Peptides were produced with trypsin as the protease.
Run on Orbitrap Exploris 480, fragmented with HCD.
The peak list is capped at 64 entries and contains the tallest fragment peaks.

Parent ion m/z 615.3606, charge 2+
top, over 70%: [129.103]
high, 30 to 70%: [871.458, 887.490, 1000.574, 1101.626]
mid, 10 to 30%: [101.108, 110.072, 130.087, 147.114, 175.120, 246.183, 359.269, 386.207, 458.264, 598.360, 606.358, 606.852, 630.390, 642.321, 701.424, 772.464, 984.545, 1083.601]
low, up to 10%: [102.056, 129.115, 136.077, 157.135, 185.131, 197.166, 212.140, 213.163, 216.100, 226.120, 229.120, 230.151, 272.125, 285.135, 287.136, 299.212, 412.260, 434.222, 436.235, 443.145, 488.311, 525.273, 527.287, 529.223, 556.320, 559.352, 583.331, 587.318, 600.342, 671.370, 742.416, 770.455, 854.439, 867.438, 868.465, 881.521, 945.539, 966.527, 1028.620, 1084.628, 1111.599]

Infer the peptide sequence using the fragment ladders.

In neutral form, the 2+ precursor at m/z 615.3606 has a mass of 1228.707 Da.

y series, C-terminal residue first, counted from water plus a proton (19.018):
y1 147.114: +128.096 = K
y2 246.183: +99.069 = V
y3 359.269: +113.086 = L/I
y4 488.311: +129.042 = E
y5 559.352: +71.041 = A
y6 630.390: +71.038 = A
y7 701.424: +71.034 = A
y8 772.464: +71.040 = A
y9 887.490: +115.026 = D
y10 1000.574: +113.084 = L/I
y11 1101.626: +101.052 = T
From: last y ion; to: whole peptide (MH+); difference: 128.09 = K

b series, read from the N-terminus, starting from a proton (1.007):
b2 230.151: +229.144 = a gap that may be K + T (this step gives no order)
b4 458.264: +228.113 = a gap that may be D + L/I, or E + V, or M + P (this step gives no order)
b6 600.342: +142.078 = a gap consistent with A + A
b7 671.370: +71.028 = A
b8 742.416: +71.046 = A
b9 871.458: +129.042 = E
b10 984.545: +113.087 = L/I
b11 1083.601: +99.056 = V
Delta (MH+ - H2O - last b): 128.10 = K

Peptide matched to the spectrum: KTLDAAAAEIVK, computed mass 1228.703 Da. Telling L from I takes more than these masses.

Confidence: 99%
Peaks accounted for:
mz,ion
101.11,a(1)
102.06,immonium E
129.10,y(1)-18
130.09,y(1)-17
147.11,y(1)
212.14,b(2)-18
213.16,IV internal
229.12,LD internal
230.15,b(2)
246.18,y(2)
272.13,AAE internal
359.27,y(3)
436.24,b(9)^2+
458.26,b(4)
488.31,y(4)
559.35,y(5)
600.34,b(6)
606.36,parent-18^2+
606.85,parent-17^2+
630.39,y(6)
671.37,b(7)
701.42,y(7)
742.42,b(8)
772.46,y(8)
854.44,b(9)-17
871.46,b(9)
887.49,y(9)
966.53,b(10)-18
984.55,b(10)
1000.57,y(10)
1083.60,b(11)
1101.63,y(11)